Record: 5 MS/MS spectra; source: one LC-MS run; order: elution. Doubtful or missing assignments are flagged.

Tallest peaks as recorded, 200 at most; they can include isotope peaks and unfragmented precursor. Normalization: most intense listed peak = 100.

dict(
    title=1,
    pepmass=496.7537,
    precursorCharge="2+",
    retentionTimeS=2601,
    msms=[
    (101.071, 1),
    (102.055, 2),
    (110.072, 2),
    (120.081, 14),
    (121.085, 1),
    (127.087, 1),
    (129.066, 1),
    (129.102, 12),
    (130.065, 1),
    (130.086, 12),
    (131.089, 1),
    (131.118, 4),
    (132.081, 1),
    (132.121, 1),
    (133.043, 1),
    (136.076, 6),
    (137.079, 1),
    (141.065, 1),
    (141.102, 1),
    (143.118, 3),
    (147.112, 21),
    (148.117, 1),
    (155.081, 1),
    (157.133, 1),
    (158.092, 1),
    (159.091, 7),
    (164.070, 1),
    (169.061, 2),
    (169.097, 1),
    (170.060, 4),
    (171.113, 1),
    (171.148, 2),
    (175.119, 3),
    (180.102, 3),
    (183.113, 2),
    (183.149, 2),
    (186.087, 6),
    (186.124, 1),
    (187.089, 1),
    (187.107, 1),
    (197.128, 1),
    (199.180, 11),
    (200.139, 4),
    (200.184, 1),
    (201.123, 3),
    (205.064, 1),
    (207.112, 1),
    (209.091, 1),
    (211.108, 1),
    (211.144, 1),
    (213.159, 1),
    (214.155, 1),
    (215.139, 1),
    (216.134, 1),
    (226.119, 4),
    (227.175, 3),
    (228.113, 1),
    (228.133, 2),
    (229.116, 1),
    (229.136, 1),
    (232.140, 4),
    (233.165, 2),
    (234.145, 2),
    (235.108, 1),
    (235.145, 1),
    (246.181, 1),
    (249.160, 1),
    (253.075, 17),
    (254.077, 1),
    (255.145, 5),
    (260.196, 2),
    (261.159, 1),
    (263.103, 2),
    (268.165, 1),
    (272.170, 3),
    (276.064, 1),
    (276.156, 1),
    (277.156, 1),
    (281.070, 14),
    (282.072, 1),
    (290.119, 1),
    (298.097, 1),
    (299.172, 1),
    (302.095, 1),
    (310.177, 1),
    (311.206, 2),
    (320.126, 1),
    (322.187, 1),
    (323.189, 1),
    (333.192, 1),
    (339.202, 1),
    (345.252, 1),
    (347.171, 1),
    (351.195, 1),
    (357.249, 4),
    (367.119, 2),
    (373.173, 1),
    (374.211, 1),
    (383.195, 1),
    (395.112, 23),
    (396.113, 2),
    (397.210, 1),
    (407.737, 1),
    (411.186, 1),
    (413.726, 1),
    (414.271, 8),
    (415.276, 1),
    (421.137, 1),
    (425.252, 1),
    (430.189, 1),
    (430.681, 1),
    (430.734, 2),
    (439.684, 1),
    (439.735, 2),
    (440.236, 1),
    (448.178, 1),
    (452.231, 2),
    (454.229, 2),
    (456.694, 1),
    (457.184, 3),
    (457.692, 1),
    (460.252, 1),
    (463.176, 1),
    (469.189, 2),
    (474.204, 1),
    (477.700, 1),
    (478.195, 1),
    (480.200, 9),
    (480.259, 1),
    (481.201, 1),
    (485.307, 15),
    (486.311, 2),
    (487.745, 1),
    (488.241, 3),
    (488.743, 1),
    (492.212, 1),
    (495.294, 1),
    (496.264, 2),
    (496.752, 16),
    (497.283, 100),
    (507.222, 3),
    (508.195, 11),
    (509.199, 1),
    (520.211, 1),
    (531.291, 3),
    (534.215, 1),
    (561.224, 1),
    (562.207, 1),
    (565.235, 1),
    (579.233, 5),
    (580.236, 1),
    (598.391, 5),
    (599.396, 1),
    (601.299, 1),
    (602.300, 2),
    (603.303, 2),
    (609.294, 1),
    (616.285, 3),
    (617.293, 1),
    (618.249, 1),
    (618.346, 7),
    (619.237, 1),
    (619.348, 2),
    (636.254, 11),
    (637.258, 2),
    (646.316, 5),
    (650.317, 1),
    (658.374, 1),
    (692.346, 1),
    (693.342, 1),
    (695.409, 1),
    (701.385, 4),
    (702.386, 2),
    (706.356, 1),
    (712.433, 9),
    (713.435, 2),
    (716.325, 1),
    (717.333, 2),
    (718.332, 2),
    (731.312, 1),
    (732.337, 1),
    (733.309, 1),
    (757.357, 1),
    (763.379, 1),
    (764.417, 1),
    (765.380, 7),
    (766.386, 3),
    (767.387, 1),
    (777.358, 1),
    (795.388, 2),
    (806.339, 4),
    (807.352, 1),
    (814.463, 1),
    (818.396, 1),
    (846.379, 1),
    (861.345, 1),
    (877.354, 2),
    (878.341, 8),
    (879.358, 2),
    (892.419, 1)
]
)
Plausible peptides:
- C[Pyro-carbamidomethyl]HNIAGPLK - 0.75
- something unlisted - 0.25
Observed mass: 991.493 Da
Assigned peaks:
ion	m/z
b3	395.112
y1	147.112
a2	253.075
parent^2+	496.752
y5	485.307
b2	281.070
y1-H2O	129.102
y1-NH3	130.086
b6	636.254
b4	508.195
y7	712.433
a4	480.200
y4	414.271
y6	598.391
b5	579.233
y3	357.249
int AGP	226.119
int NI-CO	200.139
parent-NH3^2+	488.241
y2	260.196
a3	367.119
b3 iso1	396.113
int NI	228.133
y5 iso1	486.311
y7 iso1	713.435
H immonium	110.072
b6 iso1	637.258
int PL-CO	183.149
int GP	155.081
int AG-CO	101.071
y7-NH3	695.409
b7	733.309
parent-H2O^2+	487.745
int AG	129.066
y8^2+	425.252
b4 iso1	509.199
a2 iso1	254.077
y6 iso1	599.396
a4 iso1	481.201
y4 iso1	415.276
int IAGP	339.202
b5-NH3	562.207
b5 iso1	580.236
b5-H2O	561.224
parent-NH3^2+ iso1	488.743
b5^2+	290.119
int GP-CO	127.087
int NIA	299.172
int GPL	268.165
b2 iso1	282.072
b6-H2O	618.249
int PL	211.144
y1-NH3 iso1	131.089
y1 iso1	148.117

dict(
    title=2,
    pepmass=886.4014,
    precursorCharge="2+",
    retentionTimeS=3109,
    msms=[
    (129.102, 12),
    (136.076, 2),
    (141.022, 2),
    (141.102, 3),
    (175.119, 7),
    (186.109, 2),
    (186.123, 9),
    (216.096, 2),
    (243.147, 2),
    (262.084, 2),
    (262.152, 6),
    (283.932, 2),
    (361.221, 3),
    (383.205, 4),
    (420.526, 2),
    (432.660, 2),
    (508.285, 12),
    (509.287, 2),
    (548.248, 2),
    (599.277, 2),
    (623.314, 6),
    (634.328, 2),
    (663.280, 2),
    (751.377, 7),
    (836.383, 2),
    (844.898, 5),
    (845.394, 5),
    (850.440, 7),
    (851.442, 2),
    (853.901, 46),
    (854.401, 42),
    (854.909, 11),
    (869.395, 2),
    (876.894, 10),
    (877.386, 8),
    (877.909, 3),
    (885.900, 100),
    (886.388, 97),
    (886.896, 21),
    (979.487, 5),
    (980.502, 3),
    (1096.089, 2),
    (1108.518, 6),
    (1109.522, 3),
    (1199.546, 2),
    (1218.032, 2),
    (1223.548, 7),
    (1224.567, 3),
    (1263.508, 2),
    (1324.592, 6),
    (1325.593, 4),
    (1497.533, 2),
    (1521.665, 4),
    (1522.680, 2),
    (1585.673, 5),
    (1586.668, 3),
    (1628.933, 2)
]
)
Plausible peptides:
- GKGGM[Oxidation]TDEEVQDFVSR via the M+1 peak - 0.99
Calculated monoisotopic mass: 1769.7890 Da
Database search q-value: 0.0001
Observed mass: 1770.788 Da (M+1 peak)
Assigned peaks:
ion	m/z
parent^2+	885.900
parent-CH4SO^2+	853.901
parent-CH4SO^2+ iso1	854.401
y4	508.285
parent-CH4SO^2+ iso2	854.909
parent-H2O^2+	876.894
b2	186.123
y7	850.440
y1	175.119
y10	1223.548
y6	751.377
y9	1108.518
y2	262.152
y5	623.314
y11	1324.592
y8	979.487
y14	1585.673
y11 iso1	1325.593
b5-CH4SO	383.205
y14 iso1	1586.668
y9 iso1	1109.522
y3	361.221
y7 iso1	851.442
b12	1263.508
b7-CH4SO	599.277
b7	663.280
b3	243.147
b6	548.248
int GGM[Oxidation]	262.084
y4 iso1	509.287

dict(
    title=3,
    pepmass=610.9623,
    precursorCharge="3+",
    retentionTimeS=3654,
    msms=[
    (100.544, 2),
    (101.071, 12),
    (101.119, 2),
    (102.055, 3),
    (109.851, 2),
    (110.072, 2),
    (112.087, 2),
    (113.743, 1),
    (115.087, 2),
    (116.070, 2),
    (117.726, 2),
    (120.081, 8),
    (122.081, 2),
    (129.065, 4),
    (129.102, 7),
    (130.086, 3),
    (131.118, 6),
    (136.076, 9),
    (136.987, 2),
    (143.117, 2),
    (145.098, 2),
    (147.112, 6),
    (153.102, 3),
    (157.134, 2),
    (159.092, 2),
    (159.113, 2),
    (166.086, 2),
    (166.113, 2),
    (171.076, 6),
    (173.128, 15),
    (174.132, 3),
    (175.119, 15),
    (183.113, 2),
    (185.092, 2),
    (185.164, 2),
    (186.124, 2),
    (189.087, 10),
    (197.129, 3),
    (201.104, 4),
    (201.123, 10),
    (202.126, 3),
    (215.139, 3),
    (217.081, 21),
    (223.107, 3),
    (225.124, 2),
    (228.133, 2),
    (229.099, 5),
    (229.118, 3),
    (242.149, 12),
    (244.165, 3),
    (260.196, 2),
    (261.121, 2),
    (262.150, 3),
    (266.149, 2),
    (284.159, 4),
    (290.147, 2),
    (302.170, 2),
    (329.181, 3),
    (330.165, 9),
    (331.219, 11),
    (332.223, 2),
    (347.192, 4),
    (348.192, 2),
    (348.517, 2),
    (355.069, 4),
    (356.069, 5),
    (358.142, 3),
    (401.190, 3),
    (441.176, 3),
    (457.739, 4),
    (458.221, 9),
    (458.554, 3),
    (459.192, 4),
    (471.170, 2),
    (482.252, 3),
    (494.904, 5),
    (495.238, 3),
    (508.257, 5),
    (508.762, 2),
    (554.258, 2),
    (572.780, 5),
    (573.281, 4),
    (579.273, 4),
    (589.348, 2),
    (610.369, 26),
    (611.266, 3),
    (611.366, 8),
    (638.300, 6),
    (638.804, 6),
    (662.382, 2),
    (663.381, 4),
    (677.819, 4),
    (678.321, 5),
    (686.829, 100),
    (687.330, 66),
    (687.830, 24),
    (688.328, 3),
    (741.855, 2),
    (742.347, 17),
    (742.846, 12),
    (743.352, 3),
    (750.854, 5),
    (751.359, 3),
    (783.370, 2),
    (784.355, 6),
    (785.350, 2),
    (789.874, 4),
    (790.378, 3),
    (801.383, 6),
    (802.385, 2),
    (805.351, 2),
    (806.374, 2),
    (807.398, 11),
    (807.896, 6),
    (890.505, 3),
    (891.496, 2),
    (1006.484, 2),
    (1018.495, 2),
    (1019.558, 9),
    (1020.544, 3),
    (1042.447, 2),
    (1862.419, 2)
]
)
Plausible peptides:
- TDLQPMETLPEEDRR via the M+1 peak - 0.99
Calculated monoisotopic mass: 1828.8625 Da
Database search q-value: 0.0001
Observed mass: 1829.865 Da (M+1 peak)
Assigned peaks:
ion	m/z
y11^2+	686.829
y11^2+ iso1	687.330
y11^2+ iso2	687.830
b2	217.081
y12-NH3^2+	742.347
y1	175.119
int LQ	242.149
y12-NH3^2+ iso1	742.846
Q immonium	101.071
y2	331.219
y13^2+	807.398
int DL-CO	201.123
a2	189.087
b3	330.165
b4	458.221
y10^2+	638.300
y13^2+ iso1	807.896
y10^2+ iso1	638.804
y6	801.383
y6-NH3	784.355
y12^2+	750.854
y11-NH3^2+	678.321
y9^2+	572.780
int PM	229.099
y8^2+	508.257
y11-H2O^2+	677.819
int PM-CO	201.104
int PMET	459.192
y9^2+ iso1	573.281
y7^2+	457.739
int DL-CO iso1	202.126
y12^2+ iso1	751.359
y6^2+	401.190
int TL-H2O	197.129
int PME	358.142
E immonium	102.055
y12-NH3^2+ iso2	743.352
int TL	215.139
int DL	229.118
y11^2+ iso3	688.328
y8^2+ iso1	508.762
a3	302.170
y6-H2O	783.370
y12-H2O^2+	741.855
y2 iso1	332.223
R-NH3 immonium	112.087
y6 iso1	802.385
int PEED	471.170
y2^2+	166.113

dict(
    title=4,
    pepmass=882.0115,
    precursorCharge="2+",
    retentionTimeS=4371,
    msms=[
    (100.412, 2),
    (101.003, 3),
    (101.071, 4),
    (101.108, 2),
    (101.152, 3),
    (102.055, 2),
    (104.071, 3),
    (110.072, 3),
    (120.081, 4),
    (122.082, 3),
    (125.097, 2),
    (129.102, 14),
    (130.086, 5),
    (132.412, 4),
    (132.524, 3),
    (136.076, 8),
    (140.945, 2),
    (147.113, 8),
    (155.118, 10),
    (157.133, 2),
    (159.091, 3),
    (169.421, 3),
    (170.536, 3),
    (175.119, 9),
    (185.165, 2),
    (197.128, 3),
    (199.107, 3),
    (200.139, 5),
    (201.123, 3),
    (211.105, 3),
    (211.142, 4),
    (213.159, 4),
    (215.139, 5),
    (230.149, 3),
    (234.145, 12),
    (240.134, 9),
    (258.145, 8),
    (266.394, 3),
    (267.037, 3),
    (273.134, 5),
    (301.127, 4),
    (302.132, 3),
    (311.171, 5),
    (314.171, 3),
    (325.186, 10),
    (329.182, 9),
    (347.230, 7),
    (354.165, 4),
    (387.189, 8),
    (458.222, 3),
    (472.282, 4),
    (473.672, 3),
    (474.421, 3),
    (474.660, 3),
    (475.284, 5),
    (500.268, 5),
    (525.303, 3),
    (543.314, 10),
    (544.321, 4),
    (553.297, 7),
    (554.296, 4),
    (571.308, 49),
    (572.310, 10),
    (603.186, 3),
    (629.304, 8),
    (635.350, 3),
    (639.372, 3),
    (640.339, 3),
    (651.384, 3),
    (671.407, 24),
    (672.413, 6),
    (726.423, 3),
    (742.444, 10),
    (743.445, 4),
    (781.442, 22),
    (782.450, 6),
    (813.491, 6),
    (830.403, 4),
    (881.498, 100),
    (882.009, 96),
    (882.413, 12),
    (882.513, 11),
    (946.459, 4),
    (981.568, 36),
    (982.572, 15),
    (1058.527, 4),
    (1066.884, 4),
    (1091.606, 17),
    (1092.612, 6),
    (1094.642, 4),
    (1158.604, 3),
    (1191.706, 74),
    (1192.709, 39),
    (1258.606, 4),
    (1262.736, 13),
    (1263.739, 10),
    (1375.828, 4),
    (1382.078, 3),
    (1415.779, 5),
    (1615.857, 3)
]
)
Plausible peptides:
- KEELAPLPAAAPVQISK via the M+1 peak - 0.99
Calculated monoisotopic mass: 1761.0036 Da
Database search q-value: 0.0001
Protein: RecQ mediated genome instability protein 1 OB-fold domain-containing protein (AXG93_673s1240, A0A176WIJ2)
Observed mass: 1762.008 Da (M+1 peak)
Assigned peaks:
ion	m/z
y12	1191.706
b5	571.308
y12 iso1	1192.709
y10	981.568
y6	671.407
b7	781.442
b11	1091.606
y10 iso1	982.572
y1-H2O	129.102
y13	1262.736
y2	234.145
int PVQ	325.186
y7	742.444
a5	543.314
b5 iso1	572.310
y13 iso1	1263.739
b2-H2O	240.134
int QIS	329.182
b3	387.189
b2	258.145
y1	147.113
y3	347.230
b5-H2O	553.297
y6 iso1	672.413
b11 iso1	1092.612
b7 iso1	782.450
y8	813.491
b4	500.268
int PAAA	311.171
y4	475.284
b14	1415.779
y1-NH3	130.086
y14	1375.828
Q immonium	101.071
b5-H2O iso1	554.296
a5 iso1	544.321
y7 iso1	743.445
y11	1094.642
int PL	211.142
int ELA	314.171
int PVQIS	525.303
a2	230.149
int IS	201.123
int PV	197.128
E immonium	102.055
a1	101.108

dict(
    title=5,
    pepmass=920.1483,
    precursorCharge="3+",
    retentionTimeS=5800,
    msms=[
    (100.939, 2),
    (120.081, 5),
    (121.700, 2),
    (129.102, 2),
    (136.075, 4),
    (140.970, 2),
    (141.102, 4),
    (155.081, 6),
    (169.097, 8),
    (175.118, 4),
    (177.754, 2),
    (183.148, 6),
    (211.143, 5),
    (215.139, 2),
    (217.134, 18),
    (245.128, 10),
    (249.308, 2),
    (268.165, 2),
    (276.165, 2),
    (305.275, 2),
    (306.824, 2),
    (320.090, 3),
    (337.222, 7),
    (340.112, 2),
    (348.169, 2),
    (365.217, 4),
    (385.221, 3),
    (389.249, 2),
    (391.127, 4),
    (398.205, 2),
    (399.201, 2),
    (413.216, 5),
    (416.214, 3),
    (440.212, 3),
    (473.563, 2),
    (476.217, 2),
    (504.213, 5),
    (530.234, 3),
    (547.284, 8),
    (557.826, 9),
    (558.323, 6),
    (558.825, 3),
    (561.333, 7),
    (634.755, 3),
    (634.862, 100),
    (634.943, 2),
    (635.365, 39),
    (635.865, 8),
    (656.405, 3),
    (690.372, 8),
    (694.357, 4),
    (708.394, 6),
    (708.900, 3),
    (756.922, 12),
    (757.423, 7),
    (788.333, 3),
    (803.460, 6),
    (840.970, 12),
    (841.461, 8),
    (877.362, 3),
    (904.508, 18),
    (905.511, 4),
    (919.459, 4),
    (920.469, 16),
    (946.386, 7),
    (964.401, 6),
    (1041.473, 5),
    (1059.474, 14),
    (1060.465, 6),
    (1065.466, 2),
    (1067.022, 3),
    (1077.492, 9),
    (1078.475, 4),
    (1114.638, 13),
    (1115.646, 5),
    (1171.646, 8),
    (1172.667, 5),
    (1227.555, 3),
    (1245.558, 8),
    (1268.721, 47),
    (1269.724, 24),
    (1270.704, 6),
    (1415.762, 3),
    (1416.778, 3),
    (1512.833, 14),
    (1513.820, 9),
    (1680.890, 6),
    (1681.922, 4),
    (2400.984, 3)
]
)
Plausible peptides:
- M[Oxidation]GDALTGGSASLPAPFPGPITLETALTR via the M+1 peak - 0.99
Calculated monoisotopic mass: 2756.4055 Da
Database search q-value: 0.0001
Observed mass: 2757.423 Da (M+1 peak)
Assigned peaks:
ion	m/z
y12^2+	634.862
y12	1268.721
y12^2+ iso1	635.365
y12 iso1	1269.724
y8	904.508
int PF-CO	217.134
y14	1512.833
b12-H2O	1059.474
y10	1114.638
y14^2+	756.922
y16^2+	840.970
int PF	245.128
b12	1077.492
y10^2+	557.826
int PA	169.097
b14	1245.558
y6	690.372
y12^2+ iso2	635.865
b11-H2O	946.386
y5	561.333
y14^2+ iso1	757.423
y7	803.460
int LP-CO	183.148
int PG	155.081
b11	964.401
y13^2+	708.394
y10^2+ iso1	558.323
int PAPF	413.216
F immonium	120.081
b5	504.213
int LP	211.143
y10 iso1	1115.646
y1	175.118
b4	391.127
int PGPI	365.217
int PA-CO	141.102
y8 iso1	905.511
b3	320.090
b10	877.362
y13^2+ iso1	708.900
b14-H2O	1227.555
b5-CH4SO	440.212
y10^2+ iso2	558.825
int LT	215.139
y2	276.165
int PFPG	399.201
y3	389.249
a5	476.217
int GPI	268.165

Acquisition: Sample organism: Marchantia polymorpha. Proteolytic enzyme: trypsin. Instrument: Q Exactive Plus; fragmentation: HCD.